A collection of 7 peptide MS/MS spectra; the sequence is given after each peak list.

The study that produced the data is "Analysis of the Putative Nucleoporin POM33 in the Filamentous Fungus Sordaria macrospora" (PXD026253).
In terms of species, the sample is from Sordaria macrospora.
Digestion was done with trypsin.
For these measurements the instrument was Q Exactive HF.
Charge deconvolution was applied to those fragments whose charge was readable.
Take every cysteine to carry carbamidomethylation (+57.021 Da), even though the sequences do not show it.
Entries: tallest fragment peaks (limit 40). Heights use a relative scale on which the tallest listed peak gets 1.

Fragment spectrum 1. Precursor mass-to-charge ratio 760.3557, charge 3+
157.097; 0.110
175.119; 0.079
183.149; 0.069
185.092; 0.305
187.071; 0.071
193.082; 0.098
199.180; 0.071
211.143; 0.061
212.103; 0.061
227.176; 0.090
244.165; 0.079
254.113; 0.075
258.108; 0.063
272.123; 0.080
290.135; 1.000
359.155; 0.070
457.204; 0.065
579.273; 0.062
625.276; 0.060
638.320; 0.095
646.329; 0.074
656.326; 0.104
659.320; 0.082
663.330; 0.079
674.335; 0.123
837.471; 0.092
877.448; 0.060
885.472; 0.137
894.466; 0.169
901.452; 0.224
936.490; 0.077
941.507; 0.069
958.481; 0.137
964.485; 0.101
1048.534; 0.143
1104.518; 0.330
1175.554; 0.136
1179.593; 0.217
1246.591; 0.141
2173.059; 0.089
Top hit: AGETTTLSSANAAAAAENATSVPSS
Confidence: 0.90
Could also be: nothing close
PTMs: none
Mass error: -4.7 ppm
Matched intensity: 50%
Backbone bonds with an ion: 8 of 24
Species: Sordaria macrospora
Annotation: 290.135 -> y(3), 1104.518 -> b(12), 185.092 -> internal-PS, 1246.591 -> b(14), 1175.554 -> b(13), 674.335 -> b(7), 157.097 -> internal-PS-28, 656.326 -> b(7)-18, 193.082 -> y(2), 272.123 -> y(3)-18, 187.071 -> internal-GE, 359.155 -> b(4), 258.108 -> b(3)

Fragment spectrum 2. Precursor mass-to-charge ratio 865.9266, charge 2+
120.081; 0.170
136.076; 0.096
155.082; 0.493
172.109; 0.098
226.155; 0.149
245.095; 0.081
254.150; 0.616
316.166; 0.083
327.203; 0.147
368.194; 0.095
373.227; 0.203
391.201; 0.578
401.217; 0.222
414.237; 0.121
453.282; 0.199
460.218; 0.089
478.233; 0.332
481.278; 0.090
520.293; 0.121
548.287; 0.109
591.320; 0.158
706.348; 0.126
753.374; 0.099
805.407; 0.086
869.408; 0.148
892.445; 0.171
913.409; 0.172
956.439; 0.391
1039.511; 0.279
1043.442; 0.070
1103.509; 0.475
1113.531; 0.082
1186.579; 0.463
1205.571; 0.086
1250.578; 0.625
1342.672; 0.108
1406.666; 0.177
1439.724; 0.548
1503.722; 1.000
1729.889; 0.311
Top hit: GGIPGVFFSYDISPM[Oxidation]K
Confidence: 0.99
Could also be: nothing close
PTMs: oxidation on M15
Mass error: +0.1 ppm
Matched intensity: 84%
Backbone bonds with an ion: 10 of 15
Species: Sordaria macrospora
Annotation: 1503.722 -> y(13), 1250.578 -> y(10), 254.150 -> internal-PGV, 391.201 -> y(3), 1439.724 -> y(13)-64, 155.082 -> internal-PG, 1103.509 -> y(9), 1186.579 -> y(10)-64, 956.439 -> y(8), 478.233 -> y(4), 1039.511 -> y(9)-64, 401.217 -> internal-PGVF, 453.282 -> a(6), 1406.666 -> y(12), 892.445 -> y(8)-64, 120.081 -> imm. F, 591.320 -> y(5), 869.408 -> y(7), 327.203 -> y(3)-64, 706.348 -> y(6), 414.237 -> y(4)-64, 548.287 -> internal-PGVFF, 1342.672 -> y(12)-64, 136.076 -> imm. Y, 481.278 -> b(6), 460.218 -> y(4)-18, 805.407 -> y(7)-64, 245.095 -> internal-PM[Oxidation]

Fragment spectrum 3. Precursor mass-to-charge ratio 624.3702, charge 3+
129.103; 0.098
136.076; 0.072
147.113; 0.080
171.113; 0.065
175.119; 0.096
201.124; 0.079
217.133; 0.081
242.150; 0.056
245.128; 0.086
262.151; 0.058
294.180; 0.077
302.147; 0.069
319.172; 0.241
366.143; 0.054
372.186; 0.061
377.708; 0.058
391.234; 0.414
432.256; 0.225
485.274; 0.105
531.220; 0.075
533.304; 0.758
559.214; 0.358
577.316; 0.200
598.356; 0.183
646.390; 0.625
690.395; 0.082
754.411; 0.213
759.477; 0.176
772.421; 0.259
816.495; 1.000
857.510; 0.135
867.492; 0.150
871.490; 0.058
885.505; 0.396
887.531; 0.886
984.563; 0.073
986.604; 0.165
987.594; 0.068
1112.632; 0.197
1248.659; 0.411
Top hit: AGKDLISSLVAGLLTIGSR
Confidence: 0.99
Could also be: nothing close
PTMs: none
Mass error: +0.0 ppm
Matched intensity: 74%
Backbone bonds with an ion: 14 of 18
Species: Sordaria macrospora
Annotation: 816.495 -> y(8), 887.531 -> y(9), 533.304 -> y(5), 646.390 -> y(6), 885.505 -> b(9), 772.421 -> b(8), 319.172 -> y(3), 432.256 -> y(4), 754.411 -> b(8)-18, 1112.632 -> b(12), 598.356 -> b(6), 759.477 -> y(7), 986.604 -> y(10), 867.492 -> b(9)-18, 857.510 -> a(9), 485.274 -> b(5), 175.119 -> y(1), 245.128 -> y(2)-17, 201.124 -> internal-IS, 302.147 -> y(3)-17, 171.113 -> internal-VA, 372.186 -> b(4), 377.708 -> b(8)-18(2+), 262.151 -> y(2), 242.150 -> internal-AGL

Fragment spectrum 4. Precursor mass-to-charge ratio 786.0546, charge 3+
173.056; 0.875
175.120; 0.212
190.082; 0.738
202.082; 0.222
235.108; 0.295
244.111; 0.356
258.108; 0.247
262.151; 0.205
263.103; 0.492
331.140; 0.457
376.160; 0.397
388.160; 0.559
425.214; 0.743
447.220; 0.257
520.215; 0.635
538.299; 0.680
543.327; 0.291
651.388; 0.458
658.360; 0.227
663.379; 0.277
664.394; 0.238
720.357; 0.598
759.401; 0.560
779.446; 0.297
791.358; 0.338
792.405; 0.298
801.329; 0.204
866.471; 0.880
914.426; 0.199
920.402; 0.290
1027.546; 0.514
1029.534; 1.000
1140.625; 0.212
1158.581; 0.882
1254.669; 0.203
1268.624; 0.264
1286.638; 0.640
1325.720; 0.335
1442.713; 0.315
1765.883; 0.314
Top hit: NSDAGLQDIGVQEYSQLLYSR
Confidence: 0.99
Could also be: nothing close
PTMs: none
Mass error: +3.3 ppm
Matched intensity: 43%
Backbone bonds with an ion: 13 of 20
Species: Sordaria macrospora
Annotation: 1029.534 -> y(8), 1158.581 -> y(9), 866.471 -> y(7), 425.214 -> y(3), 538.299 -> y(4), 1286.638 -> y(10), 651.388 -> y(5), 1442.713 -> y(12), 779.446 -> y(6), 1268.624 -> y(10)-18, 258.108 -> internal-QE, 202.082 -> b(2), 175.120 -> y(1), 262.151 -> y(2), 801.329 -> b(8), 914.426 -> b(9)

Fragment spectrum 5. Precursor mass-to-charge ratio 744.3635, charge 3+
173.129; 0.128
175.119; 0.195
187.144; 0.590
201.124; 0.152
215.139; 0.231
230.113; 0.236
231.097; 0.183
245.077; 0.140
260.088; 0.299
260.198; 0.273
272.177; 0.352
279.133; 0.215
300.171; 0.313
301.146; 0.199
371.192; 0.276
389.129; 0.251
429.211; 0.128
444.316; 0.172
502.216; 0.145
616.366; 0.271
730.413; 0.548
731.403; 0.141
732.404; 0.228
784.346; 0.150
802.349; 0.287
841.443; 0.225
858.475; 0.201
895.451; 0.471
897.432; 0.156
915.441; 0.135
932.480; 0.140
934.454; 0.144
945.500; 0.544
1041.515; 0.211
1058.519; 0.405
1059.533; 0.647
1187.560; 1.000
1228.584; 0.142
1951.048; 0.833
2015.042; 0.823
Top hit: SGDELTQALADANSQNGDAILK
Confidence: 0.99
Could also be: nothing close
PTMs: none
Mass error: -1.2 ppm
Matched intensity: 53%
Backbone bonds with an ion: 13 of 21
Species: Sordaria macrospora
Annotation: 1059.533 -> y(10), 187.144 -> y(3)(2+), 730.413 -> y(7), 945.500 -> y(9), 300.171 -> y(6)-17(2+), 260.088 -> b(3), 802.349 -> b(8), 371.192 -> internal-ALAD, 260.198 -> y(2), 616.366 -> y(6), 389.129 -> b(4), 230.113 -> internal-TQ, 215.139 -> internal-LT, 841.443 -> y(8)-17, 1041.515 -> y(10)-18, 858.475 -> y(8), 444.316 -> y(4), 897.432 -> b(9)-18, 784.346 -> b(8)-18, 502.216 -> b(5), 1228.584 -> y(12)-17, 245.077 -> internal-DE, 915.441 -> b(9)

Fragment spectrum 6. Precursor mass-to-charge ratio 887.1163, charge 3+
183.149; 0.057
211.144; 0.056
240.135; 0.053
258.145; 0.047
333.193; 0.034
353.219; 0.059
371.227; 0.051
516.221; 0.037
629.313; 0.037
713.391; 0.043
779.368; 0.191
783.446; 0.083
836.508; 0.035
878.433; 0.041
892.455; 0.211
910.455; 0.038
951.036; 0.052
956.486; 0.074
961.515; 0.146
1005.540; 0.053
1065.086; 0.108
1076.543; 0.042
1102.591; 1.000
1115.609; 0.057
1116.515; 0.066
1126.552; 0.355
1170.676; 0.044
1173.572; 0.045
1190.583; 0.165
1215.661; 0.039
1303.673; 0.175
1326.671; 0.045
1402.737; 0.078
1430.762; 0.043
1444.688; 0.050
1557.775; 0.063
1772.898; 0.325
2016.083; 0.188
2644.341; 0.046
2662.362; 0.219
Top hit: IKDNELGWCLGASLPLLSQSSGWK
Confidence: 0.90
Could also be: nothing close
PTMs: only the fixed ones
Mass error: -7.7 ppm
Matched intensity: 44%
Backbone bonds with an ion: 10 of 23
Species: Sordaria macrospora
Annotation: 1102.591 -> y(10), 892.455 -> y(8), 779.368 -> y(7), 956.486 -> b(8), 1116.515 -> b(9), 1557.775 -> b(14), 183.149 -> internal-LP-28, 211.144 -> internal-LP, 1005.540 -> y(9), 1444.688 -> b(13), 713.391 -> b(6), 1430.762 -> y(14), 1215.661 -> y(11), 333.193 -> y(2)

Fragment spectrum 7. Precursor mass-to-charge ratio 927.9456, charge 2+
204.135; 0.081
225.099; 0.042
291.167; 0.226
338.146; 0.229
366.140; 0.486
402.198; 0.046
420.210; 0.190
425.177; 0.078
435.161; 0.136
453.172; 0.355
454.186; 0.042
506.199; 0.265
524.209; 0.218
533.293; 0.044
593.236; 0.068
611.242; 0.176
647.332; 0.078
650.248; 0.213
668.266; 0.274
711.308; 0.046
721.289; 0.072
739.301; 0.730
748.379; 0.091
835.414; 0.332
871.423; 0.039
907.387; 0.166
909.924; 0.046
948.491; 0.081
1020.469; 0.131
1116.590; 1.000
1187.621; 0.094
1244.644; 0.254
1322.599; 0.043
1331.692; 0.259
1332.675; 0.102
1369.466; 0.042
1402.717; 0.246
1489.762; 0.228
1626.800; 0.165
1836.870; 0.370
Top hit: [Acetyl]-ADHSASGAPALSTNIESGK
Confidence: 0.99
Could also be: nothing close
PTMs: acetylation on the N-terminus
Mass error: +0.6 ppm
Matched intensity: 92%
Backbone bonds with an ion: 16 of 18
Species: Sordaria macrospora
Annotation: 1116.590 -> y(11), 739.301 -> b(8), 366.140 -> b(3), 453.172 -> b(4), 835.414 -> y(8), 668.266 -> b(7), 506.199 -> b(5)-18, 1331.692 -> y(14), 1244.644 -> y(13), 1402.717 -> y(15), 338.146 -> a(3), 1489.762 -> y(16), 291.167 -> y(3), 524.209 -> b(5), 650.248 -> b(7)-18, 420.210 -> y(4), 611.242 -> b(6), 907.387 -> b(10), 1626.800 -> y(17), 435.161 -> b(4)-18, 1020.469 -> b(11), 1187.621 -> y(12), 748.379 -> y(7), 204.135 -> y(2), 948.491 -> y(9), 425.177 -> a(4), 647.332 -> y(6), 721.289 -> b(8)-18, 593.236 -> b(6)-18, 711.308 -> a(8), 402.198 -> y(4)-18, 533.293 -> y(5), 1322.599 -> b(14), 225.099 -> internal-HS, 871.423 -> y(18)(2+)